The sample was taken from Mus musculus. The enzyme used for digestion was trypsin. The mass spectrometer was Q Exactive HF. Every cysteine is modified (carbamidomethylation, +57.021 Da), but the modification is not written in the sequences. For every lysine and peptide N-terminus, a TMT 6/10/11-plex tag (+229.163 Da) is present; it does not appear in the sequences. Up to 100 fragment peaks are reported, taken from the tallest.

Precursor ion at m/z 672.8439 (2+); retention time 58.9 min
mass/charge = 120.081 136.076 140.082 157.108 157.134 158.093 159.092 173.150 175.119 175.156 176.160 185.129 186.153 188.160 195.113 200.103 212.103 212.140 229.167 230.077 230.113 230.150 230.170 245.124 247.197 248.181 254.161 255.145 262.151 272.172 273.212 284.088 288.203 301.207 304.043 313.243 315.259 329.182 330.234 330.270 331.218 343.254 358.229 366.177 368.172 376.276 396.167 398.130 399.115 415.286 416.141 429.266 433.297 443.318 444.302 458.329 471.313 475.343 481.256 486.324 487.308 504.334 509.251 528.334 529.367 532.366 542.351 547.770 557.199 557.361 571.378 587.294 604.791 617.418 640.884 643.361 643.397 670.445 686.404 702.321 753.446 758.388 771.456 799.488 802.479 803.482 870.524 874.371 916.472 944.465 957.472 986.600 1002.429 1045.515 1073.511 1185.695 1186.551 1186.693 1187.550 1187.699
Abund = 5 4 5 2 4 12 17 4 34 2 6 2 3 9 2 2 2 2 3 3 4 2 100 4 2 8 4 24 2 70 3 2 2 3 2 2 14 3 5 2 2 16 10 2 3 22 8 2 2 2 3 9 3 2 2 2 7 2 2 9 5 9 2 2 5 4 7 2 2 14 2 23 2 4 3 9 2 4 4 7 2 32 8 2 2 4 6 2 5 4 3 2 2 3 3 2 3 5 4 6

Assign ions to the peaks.
157.108 is y1-H2O, 158.093 is y1-NH3, 159.092 is imm(W), 175.119 is y1, 230.170 is whole tag, 254.161 is y2-H2O, 255.145 is y2-NH3, 272.172 is y2, 315.259 is a1, 343.254 is b1, 416.141 is int. QGDD, 443.318 is a2, 471.313 is b2, 528.334 is b3, 587.294 is y4, 643.361 is b4, 702.321 is y5, 758.388 is b5, 874.371 is y7, 916.472 is a6, 944.465 is b6, 1002.429 is y8, 1045.515 is a7, 1073.511 is b7

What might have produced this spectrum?
IQGDDWEPR
ID confidence: high

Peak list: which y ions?
y1, y2, y4, y5, y7 and y8.

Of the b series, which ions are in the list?
b1, b2, b3, b4, b5, b6 and b7.